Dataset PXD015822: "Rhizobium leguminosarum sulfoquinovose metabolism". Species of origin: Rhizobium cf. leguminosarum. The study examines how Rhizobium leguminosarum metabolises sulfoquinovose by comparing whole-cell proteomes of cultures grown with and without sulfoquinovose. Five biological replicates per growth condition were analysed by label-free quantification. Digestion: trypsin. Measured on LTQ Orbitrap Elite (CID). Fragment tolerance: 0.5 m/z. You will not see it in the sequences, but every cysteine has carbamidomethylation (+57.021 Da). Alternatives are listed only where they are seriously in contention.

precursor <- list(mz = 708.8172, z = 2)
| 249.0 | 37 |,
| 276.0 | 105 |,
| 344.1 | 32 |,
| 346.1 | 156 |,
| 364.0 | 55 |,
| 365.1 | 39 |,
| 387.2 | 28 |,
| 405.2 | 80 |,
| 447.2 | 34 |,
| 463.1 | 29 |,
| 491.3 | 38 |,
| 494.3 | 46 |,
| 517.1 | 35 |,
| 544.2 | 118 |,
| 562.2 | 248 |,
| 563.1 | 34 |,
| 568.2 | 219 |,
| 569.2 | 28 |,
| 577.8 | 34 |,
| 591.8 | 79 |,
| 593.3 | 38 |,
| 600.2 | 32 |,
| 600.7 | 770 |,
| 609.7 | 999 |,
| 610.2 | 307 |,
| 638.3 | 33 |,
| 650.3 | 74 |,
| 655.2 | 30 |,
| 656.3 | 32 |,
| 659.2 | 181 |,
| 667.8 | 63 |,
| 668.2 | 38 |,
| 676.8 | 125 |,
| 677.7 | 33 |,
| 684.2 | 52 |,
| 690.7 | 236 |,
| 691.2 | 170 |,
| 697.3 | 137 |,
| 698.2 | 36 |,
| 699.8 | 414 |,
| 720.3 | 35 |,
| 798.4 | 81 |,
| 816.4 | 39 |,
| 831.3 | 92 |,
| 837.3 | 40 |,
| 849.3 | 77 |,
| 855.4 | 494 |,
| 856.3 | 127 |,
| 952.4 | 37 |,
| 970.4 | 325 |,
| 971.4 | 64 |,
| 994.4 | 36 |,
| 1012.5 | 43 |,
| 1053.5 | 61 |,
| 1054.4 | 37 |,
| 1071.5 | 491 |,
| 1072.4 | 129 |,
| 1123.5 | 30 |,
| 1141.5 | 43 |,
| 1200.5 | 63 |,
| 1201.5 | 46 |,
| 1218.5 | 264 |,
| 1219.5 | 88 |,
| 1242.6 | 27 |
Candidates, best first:
- VVM[Oxidation]TDGTEYETR, probability 99%
Formula: C58H93N15O24S; Calculated mass: 1415.6239 Da; Share of listed intensity explained: 78%; Cleavages seen: 11 of 11; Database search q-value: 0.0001; From protein: Large ribosomal subunit protein bL31 (rpmE, B5ZPA7); Protein positions: 14-25; Measured neutral mass: 1415.620 Da; Order not fixed by the main ion series: none
Assignments: 276.0 (y2) | 346.1 (b3) | 387.2 (y3-H2O) | 405.2 (y3) | 447.2 (b4) | 544.2 (b5-H2O) | 562.2 (b5) | 563.1 (b5 isotope) | 568.2 (y4) | 569.2 (y4 isotope) | 600.7 (y10-H2O 2+) | 609.7 (y10 2+) | 659.2 (y11 2+) | 697.3 (y5) | 698.2 (y5 isotope) | 699.8 (p-H2O 2+) | 720.3 (b7) | 798.4 (y6) | 831.3 (b8-H2O) | 837.3 (y7-H2O) | 849.3 (b8) | 855.4 (y7) | 856.3 (y7 isotope) | 952.4 (y8-H2O) | 970.4 (y8) | 971.4 (y8 isotope) | 994.4 (b9-H2O) | 1012.5 (b9) | 1053.5 (y9-H2O) | 1071.5 (y9) | 1072.4 (y9 isotope) | 1123.5 (b10-H2O) | 1141.5 (b10) | 1200.5 (y10-H2O) | 1218.5 (y10) | 1219.5 (y10 isotope) | 1242.6 (b11)